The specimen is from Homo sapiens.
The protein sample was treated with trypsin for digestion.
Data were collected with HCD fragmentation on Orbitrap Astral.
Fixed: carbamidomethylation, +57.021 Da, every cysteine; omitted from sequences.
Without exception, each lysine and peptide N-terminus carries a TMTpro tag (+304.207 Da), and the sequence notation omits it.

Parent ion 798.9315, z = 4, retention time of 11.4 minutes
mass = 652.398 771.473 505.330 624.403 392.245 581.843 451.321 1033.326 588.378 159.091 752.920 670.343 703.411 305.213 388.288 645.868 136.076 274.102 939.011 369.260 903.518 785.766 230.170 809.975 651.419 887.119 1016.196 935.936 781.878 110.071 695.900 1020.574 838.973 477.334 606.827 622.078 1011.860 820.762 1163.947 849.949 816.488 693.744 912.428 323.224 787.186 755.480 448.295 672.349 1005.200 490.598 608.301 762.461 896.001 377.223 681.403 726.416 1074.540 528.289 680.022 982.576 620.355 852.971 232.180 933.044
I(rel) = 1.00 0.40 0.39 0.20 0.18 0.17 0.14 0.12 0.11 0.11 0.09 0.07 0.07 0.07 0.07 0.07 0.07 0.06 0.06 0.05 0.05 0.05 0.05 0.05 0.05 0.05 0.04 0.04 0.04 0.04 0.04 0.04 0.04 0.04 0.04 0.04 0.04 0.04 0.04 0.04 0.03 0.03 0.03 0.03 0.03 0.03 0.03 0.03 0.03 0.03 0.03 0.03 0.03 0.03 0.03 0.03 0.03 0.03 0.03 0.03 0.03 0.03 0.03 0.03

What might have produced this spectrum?
KYFDQVDISNGLDWSLDHK [confident, 99%]

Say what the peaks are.
451.321 (y1+), 588.378 (y2+), 703.411 (y3+), 816.488 (y4+), 903.518 (y5+), 369.260 (b1++), 581.843 (b4++), 645.868 (b5++), 752.920 (b7++), 852.971 (b9++), 110.071 (imm. H), 136.076 (imm. Y), 159.091 (imm. W), 305.213 (whole tag)